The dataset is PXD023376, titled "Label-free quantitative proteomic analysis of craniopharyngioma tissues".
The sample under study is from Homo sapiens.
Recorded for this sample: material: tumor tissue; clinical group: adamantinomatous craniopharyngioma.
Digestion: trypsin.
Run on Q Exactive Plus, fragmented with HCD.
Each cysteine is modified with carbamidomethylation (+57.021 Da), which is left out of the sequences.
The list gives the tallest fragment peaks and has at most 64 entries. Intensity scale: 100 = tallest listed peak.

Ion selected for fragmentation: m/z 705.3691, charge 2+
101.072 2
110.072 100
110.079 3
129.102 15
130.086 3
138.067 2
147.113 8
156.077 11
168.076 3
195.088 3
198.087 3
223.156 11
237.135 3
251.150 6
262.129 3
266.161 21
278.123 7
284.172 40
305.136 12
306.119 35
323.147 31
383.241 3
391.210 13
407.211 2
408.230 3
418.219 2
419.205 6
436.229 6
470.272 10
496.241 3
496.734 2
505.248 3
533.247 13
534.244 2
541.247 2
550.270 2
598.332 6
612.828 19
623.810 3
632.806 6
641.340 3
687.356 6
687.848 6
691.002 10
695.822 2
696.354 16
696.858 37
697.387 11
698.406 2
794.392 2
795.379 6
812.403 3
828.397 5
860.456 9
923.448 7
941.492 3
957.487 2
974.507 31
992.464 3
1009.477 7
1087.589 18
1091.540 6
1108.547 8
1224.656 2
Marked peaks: y1 +K (147.113), y2 +H (284.172), y3 +V (383.241), y4 +S (470.272), y5 +Q (598.332), y7 +YV (860.456), y8 +N (974.507), y9 +I (1087.589), y10 +H (1224.656), y10^2 (612.828), y11^2 +G (641.340), b3 +QGH (323.147), b4 +I (436.229), b5 +N (550.270), b7 +YV (812.403), y1-H2O (129.102), y1-NH3 (130.086), y2-H2O (266.161), y8-NH3 (957.487), b2-H2O (168.076), b3-H2O (305.136), b3-NH3 (306.119), b4-H2O (418.219), b4-NH3 (419.205), b5-NH3 (533.247), b7-H2O (794.392), b7-NH3 (795.379), b8-NH3 (923.448), b9-H2O (1009.477), b9-H2O^2 (505.248), b10-H2O (1108.547), b11-NH3^2 (623.810), a1 (101.072), precursor-H2O^2 (696.354), precursor-NH3^2 (696.858), int. GH (195.088), int. HI-CO (223.156), int. VH (237.135), int. HI (251.150), imm H (110.072)
Candidates:
  QGHINYVQSVHK (prob. 0.99)
PTMs: none | Molecular formula: C62H96N20O18 | Theoretical neutral mass: 1408.7211 Da | Error: +1.8 ppm | Share of listed intensity explained: 81% | Cleavages seen: 10 of 11 | Organism: Homo sapiens | Observed mass: 1408.724 Da